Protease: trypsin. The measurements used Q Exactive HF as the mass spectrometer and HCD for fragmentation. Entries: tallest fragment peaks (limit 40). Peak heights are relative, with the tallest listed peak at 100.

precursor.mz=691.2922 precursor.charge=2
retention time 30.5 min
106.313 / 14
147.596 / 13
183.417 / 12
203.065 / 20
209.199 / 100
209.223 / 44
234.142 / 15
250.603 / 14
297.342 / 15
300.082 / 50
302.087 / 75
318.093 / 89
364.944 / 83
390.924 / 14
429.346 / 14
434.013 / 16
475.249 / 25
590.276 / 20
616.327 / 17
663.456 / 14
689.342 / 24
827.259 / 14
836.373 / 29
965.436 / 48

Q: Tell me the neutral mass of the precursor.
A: By the relation M = (m/z − 1.00728) × 2, M is 1380.570 Da.

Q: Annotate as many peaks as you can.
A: 203.065: b2; 300.082: b3-H2O; 318.093: b3; 475.249: y4; 590.276: y5; 689.342: y6; 836.373: y7; 965.436: y8

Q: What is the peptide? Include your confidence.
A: {"DSDVEM(+15.99)VDAEQK": 0.99}

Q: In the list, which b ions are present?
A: b2 and b3.